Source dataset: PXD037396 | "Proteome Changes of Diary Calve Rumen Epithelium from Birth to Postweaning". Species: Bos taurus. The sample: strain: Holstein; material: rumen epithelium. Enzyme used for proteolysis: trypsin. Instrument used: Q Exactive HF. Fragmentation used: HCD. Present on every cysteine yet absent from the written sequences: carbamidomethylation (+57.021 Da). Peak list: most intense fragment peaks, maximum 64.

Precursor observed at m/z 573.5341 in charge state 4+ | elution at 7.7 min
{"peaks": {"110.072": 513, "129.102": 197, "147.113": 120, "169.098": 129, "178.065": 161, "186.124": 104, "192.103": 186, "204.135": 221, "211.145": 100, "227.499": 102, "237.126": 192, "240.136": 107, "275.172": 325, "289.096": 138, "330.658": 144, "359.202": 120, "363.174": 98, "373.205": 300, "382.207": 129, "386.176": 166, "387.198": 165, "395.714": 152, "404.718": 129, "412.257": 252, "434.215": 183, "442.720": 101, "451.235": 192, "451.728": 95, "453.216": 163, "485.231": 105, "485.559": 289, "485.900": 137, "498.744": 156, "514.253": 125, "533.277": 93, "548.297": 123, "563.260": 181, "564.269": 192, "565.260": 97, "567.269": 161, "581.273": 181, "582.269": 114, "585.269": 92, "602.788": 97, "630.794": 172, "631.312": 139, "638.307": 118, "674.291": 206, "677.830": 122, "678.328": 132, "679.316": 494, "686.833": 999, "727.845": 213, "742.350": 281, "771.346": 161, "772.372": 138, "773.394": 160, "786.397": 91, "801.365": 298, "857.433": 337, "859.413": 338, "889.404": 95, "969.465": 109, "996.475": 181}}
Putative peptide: EGKHEPLQPAAHHSAEPAEAGK (99%)
Modifications: none; Calculated monoisotopic mass: 2290.1091 Da; Matched intensity: 48%; Species: Bos taurus; Neutral mass: 2290.107 Da
Matched peaks: 147.11: y1+, 204.14: y2+, 275.17: y3+, 859.41: y9+, 996.48: y10+, 498.74: y10++, 567.27: y11++, 602.79: y12++, 638.31: y13++, 686.83: y14++, 581.27: b5+, 678.33: b6+, 129.10: y1-H2O+, 186.12: y2-H2O+, 677.83: y14-H2O++, 742.35: y15-NH3++, 434.22: b4-H2O+, 563.26: b5-H2O+, 330.66: b6-H2O++, 773.39: b7-H2O+, 387.20: b7-H2O++, 451.24: b8-H2O++, 169.10: internal-PA, 211.15: internal-PL, 240.14: internal-PAA, 514.25: internal-PAAHH, 110.07: imm H